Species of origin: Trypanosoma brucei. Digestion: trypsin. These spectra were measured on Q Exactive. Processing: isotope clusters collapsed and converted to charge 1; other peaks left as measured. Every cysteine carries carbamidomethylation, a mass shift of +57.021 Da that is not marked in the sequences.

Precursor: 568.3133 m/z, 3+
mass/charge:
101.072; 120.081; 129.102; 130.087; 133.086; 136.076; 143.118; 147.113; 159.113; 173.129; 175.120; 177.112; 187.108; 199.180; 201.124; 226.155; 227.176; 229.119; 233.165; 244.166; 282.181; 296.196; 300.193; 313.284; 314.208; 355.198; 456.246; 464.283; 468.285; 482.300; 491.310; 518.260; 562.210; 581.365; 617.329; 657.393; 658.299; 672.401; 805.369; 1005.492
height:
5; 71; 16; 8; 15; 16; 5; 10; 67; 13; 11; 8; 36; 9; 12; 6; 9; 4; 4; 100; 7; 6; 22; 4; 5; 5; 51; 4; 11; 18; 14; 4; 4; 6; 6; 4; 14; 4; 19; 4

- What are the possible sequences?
    SVLLSVVSLFSDPDPK (99%)

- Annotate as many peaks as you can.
  - imm F, 120.081
- y1-H2O, 129.102
- y1-NH3, 130.087
- y1, 147.113
- a2, 159.113
- LS-CO internal, 173.129
- b2, 187.108
- LL-CO internal, 199.180
- LS internal, 201.124
- y2-H2O, 226.155
- LL internal, 227.176
- y2, 244.166
- b3-H2O, 282.181
- LLS-H2O internal, 296.196
- b3, 300.193
- LLS internal, 314.208
- y4, 456.246
- b5-H2O, 482.300
- b6-H2O, 581.365
- y6, 658.299
- y7, 805.369
- y9, 1005.492

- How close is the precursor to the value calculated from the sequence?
  Theoretical m/z 568.3136; mass error -0.5 ppm.

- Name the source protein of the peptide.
  Ubiquitin-conjugating enzyme E2, putative (Tb11.01.5790, Q382B7), residues 114 to 129.

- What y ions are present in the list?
  y1, y2, y4, y6, y7 and y9.